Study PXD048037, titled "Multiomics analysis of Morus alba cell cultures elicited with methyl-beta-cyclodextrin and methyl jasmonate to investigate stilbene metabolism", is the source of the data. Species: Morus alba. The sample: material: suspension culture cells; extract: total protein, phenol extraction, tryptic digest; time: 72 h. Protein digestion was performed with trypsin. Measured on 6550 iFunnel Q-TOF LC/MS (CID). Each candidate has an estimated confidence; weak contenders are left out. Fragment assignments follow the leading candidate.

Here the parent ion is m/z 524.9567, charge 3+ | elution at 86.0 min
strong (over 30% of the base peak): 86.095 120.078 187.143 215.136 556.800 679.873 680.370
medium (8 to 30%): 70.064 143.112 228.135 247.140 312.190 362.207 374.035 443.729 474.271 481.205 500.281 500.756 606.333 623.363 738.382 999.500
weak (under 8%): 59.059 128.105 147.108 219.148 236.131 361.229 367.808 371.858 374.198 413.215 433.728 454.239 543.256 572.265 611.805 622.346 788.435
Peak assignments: 623.363 y5 | 312.190 y5++ | 738.382 y6 | 999.500 y8 | 556.800 y9++ | 606.333 y10++ | 679.873 y11++ | 215.136 b2 | 362.207 b3 | 187.143 a2 | 228.135 internal-IN | 474.271 internal-FVIN | 70.064 imm P | 86.095 imm L/I | 680.370 y11++ isotope
Call: TLFVINFDPLHTR
Probability correct: 0.99
Mods: none
Molecular formula: C74H113N19O19
Calculated mass: 1571.8460 Da
Precursor error: +1.4 ppm
Matched intensity: 66%
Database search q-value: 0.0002
From protein: Arginine/serine-rich-splicing factor RSP31 (L484_023468, W9S2E8)
Protein positions: 92-104
Precursor neutral mass: 1571.848 Da